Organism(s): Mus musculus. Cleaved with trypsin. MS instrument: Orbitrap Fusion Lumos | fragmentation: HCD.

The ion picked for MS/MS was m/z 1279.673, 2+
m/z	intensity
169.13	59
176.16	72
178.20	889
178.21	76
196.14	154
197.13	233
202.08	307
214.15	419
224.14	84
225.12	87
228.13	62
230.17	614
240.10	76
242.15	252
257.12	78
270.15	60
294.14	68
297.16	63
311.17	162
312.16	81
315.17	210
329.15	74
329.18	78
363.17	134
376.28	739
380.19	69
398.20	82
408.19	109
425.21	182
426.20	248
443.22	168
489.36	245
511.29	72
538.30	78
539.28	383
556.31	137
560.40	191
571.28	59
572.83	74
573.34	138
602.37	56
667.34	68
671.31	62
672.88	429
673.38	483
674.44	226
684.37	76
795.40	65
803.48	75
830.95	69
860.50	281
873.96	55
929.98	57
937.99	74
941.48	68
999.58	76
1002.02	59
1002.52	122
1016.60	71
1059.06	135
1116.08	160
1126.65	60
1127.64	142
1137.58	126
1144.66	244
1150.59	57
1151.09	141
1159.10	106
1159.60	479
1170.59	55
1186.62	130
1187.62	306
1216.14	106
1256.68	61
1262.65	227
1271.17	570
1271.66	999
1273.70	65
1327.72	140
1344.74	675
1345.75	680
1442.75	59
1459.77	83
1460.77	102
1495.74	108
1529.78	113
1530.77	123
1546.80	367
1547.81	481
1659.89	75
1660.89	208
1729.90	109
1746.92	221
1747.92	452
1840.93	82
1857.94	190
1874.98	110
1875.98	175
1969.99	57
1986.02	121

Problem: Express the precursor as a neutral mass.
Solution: With 1.00728 as the proton mass, (m/z − 1.00728) × 2 = 2557.331 Da.

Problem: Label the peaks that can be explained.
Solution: y1 +K[TMT6plex] = 376.28 | y2 +L = 489.36 | y3 +A = 560.40 | y4 +N = 674.44 | y5 +E = 803.48 | y6 +G = 860.50 | y7 +R = 1016.60 | y8 +Q = 1144.66 | y9 +E = 1273.70 | y10 +A = 1344.74 | y10²⁺ = 672.88 | y11 +D = 1459.77 | y12 +S = 1546.80 | y13 +I = 1659.89 | y14 +S = 1746.92 | y14²⁺ = 873.96 | y15 +Q = 1874.98 | y15²⁺ = 937.99 | y16²⁺ +Q = 1002.02 | y19²⁺ +SNL = 1159.10 | b2 +QI = 242.15 | b3 +S = 329.18 | b4 +N = 443.22 | b5 +L = 556.31 | b6 +Q = 684.37 | y7-NH3 = 999.58 | y8-H2O = 1126.65 | y8-NH3 = 1127.64 | y9-NH3 = 1256.68 | y10-NH3 = 1327.72 | y11-NH3 = 1442.75 | y12-NH3 = 1529.78 | y14-NH3 = 1729.90 | y15-NH3 = 1857.94 | y16-NH3 = 1986.02 | y19-NH3²⁺ = 1150.59 | b2-H2O = 224.14 | b2-NH3 = 225.12 | b3-H2O = 311.17 | b3-NH3 = 312.16 | b4-H2O = 425.21 | b4-NH3 = 426.20 | b5-H2O = 538.30 | b5-NH3 = 539.28 | b6-NH3 = 667.34 | b7-NH3 = 795.40 | a2 = 214.15 | p-NH3²⁺ = 1271.17 | SN internal = 202.08 | NL internal = 228.13 | QQ internal = 257.12 | ISN-H2O internal = 297.16 | ISN internal = 315.17 | AEQ internal = 329.15 | intact tag = 230.17 | y10²⁺ M+1 = 673.38 | y16²⁺ M+1 = 1002.52 | y19-NH3²⁺ M+1 = 1151.09 | p-NH3²⁺ M+1 = 1271.66 | y10 M+1 = 1345.75 | y11 M+1 = 1460.77 | y12-NH3 M+1 = 1530.77 | y12 M+1 = 1547.81 | y14 M+1 = 1747.92 | y15 M+1 = 1875.98

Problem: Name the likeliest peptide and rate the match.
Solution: QISNLQQSISDAEQRGENALK[TMT6plex] - 99%

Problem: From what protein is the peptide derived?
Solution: Keratin, type II cytoskeletal 1 (KRT1, P04264, Homo sapiens), residues 418 to 438.